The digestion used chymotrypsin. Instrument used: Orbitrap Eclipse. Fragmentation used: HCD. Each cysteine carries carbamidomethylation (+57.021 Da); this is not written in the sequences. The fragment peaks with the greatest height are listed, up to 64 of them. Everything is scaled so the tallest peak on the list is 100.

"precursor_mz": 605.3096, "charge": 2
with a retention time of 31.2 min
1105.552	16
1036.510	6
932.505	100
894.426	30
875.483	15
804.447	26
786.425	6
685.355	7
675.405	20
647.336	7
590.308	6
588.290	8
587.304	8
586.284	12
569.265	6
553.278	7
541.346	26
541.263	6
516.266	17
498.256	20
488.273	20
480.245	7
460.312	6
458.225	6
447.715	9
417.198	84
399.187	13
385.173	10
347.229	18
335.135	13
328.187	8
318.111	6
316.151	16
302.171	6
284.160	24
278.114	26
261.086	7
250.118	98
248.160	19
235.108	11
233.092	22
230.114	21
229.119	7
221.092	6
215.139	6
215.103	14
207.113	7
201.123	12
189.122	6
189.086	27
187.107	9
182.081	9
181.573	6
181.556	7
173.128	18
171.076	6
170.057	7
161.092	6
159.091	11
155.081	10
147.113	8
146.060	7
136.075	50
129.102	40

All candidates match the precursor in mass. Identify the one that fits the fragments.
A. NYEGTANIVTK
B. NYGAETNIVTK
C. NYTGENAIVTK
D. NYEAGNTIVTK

NYGAETNIVTK, labeled B. Matched fragment ions of the b and y series: 6 for A, 10 for B, 6 for C and 7 for D.

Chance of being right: 99%
Fragment annotation: 129.102 (y1-H2O); 136.075 (imm(Y)); 147.113 (y1); 248.160 (y2); 250.118 (a2); 261.086 (b2-NH3); 278.114 (b2); 318.111 (b3-NH3); 335.135 (b3); 347.229 (y3); 458.225 (int. ETNI); 460.312 (y4); 675.405 (y6); 804.447 (y7); 875.483 (y8); 932.505 (y9)